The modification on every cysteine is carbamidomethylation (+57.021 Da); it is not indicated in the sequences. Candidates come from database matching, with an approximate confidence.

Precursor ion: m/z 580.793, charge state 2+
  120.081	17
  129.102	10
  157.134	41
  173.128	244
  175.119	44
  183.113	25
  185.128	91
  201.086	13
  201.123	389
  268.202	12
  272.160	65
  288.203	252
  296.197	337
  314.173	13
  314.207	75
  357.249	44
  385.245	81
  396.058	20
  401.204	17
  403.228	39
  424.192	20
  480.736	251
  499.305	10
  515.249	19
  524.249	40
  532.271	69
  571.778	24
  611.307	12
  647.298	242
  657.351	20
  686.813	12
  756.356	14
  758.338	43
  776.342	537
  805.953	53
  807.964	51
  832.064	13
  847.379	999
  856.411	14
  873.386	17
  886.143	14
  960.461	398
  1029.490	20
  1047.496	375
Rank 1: ISIAEDEDLR - 99%
PTMs: none
Calculated monoisotopic mass: 1159.5721 Da
Explained intensity: 94%
Protein match: X-ray repair cross-complementing protein 6 (XRCC6, P12956)
Position in protein: 221-230
Neutral mass: 1159.571 Da
Order not shown by the fragments: none
Ion assignments:
  120.081	17 "?"
  129.102	10 "?"
  157.134	41 "internal IA-CO"
  173.128	244 "a2"
  175.119	44 "y1"
  183.113	25 "b2-H2O"
  185.128	91 "internal IA"
  201.086	13 "internal AE"
  201.123	389 "b2"
  268.202	12 "?"
  272.160	65 "internal SIA"
  288.203	252 "y2"
  296.197	337 "b3-H2O"
  314.173	13 "internal IAE"
  314.207	75 "b3"
  357.249	44 "a4"
  385.245	81 "b4"
  396.058	20 "?"
  401.204	17 "internal SIAE"
  403.228	39 "y3"
  424.192	20 "y7^2+"
  480.736	251 "y8^2+"
  499.305	10 "?"
  515.249	19 "y4-NH3"
  524.249	40 "y9^2+"
  532.271	69 "y4"
  571.778	24 "?"
  611.307	12 "b6-H2O"
  647.298	242 "y5"
  657.351	20 "?"
  686.813	12 "?"
  756.356	14 "?"
  758.338	43 "y6-H2O"
  776.342	537 "y6"
  805.953	53 "?"
  807.964	51 "?"
  832.064	13 "?"
  847.379	999 "y7"
  856.411	14 "?"
  873.386	17 "b8"
  886.143	14 "?"
  960.461	398 "y8"
  1029.490	20 "y9-H2O"
  1047.496	375 "y9"

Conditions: Material from Homo sapiens was analysed. Peptides were fragmented with HCD.